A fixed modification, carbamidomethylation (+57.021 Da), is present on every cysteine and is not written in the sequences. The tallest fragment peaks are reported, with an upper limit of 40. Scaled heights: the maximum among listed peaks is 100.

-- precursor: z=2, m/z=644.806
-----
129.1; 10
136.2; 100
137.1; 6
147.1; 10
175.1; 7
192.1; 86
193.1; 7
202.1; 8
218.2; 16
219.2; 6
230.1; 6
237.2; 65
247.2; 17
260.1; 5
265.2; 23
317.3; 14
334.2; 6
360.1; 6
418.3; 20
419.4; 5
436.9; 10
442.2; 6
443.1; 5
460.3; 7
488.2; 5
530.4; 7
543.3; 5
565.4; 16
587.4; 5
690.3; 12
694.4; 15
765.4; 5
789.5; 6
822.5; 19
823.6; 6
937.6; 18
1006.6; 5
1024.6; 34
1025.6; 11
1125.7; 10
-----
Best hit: YTSDGAEFTVAK
Reliability: high
Modified residues: none | Protein: Crh-like protein (FOXG_11947, A0A0J9VMF0) | Precursor neutral mass: 1287.597 Da | Residues whose order the peaks leave open: none
Peak annotations: 129.1 = y1-H2O, 147.1 = y1, 218.2 = y2, 237.2 = a2, 247.2 = b2-H2O, 265.2 = b2, 317.3 = y3, 334.2 = b3-H2O, 418.3 = y4, 419.4 = y4+i, 460.3 = y9-H2O^2, 565.4 = y5, 694.4 = y6, 765.4 = y7, 822.5 = y8, 823.6 = y8+i, 937.6 = y9, 1006.6 = y10-H2O, 1024.6 = y10, 1025.6 = y10+i, 1125.7 = y11

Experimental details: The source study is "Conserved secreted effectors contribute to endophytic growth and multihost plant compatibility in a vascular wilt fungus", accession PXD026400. The origin of the sample is Fusarium oxysporum f. sp. lycopersici 4287. Apoplastic fluid or culture filtrate concentrated on 3 kDa cutoff Amicon columns, separated by SDS-PAGE, gel pieces excised and in-gel trypsin digested; LC-MS/MS on LTQ Orbitrap Elite. Experimental condition: strain: 4287; extract: secreted proteins, 3 kDa cutoff concentrate, in-gel trypsin digest. Digest: trypsin. Spectra from LTQ Orbitrap Elite. Fragment tolerance: 0.5 m/z.